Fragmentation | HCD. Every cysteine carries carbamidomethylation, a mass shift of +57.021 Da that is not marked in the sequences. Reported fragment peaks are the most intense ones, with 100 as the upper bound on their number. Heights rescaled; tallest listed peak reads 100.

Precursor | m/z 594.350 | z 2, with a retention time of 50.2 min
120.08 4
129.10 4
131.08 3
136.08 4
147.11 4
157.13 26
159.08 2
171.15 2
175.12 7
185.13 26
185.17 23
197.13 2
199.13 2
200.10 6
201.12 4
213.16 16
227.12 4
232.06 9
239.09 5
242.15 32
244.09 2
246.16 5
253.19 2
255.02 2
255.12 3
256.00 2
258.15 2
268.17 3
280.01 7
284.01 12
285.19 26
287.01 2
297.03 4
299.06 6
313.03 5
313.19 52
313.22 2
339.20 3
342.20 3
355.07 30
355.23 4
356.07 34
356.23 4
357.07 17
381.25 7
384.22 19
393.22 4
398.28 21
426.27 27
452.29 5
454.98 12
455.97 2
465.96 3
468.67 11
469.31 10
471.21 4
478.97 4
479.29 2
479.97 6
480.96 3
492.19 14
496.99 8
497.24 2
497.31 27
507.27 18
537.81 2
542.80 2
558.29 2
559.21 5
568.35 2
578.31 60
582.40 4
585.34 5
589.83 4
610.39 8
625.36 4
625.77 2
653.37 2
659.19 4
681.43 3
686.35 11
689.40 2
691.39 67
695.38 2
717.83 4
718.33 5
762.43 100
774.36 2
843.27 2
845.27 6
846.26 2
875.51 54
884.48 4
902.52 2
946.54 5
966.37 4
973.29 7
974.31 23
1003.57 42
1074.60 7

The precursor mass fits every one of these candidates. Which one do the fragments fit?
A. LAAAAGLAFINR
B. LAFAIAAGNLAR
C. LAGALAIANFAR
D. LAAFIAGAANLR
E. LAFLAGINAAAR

Choice C (LAGALAIANFAR). b and y ions with a match: 6 for A, 6 for B, 19 for C, 5 for D and 6 for E.

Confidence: confident, 99%
Annotated peaks: y7 = 762.43 | y6 = 691.39 | y5 = 578.31 | y8 = 875.51 | b4 = 313.19 | y10 = 1003.57 | b3 = 242.15 | b5 = 426.27 | b6 = 497.31 | b2 = 185.13 | a4 = 285.19 | a2 = 157.13 | a5 = 398.28 | y4 = 507.27 | a6 = 469.31 | b7 = 610.39 | y1 = 175.12 | y11 = 1074.60 | internal-AGA = 200.10 | p-18^2 = 585.34 | y2 = 246.16 | y9 = 946.54 | immonium F = 120.08 | y3 = 393.22 | a7 = 582.40 | b8 = 681.43 | b6-18 = 479.29 | y11^2 = 537.81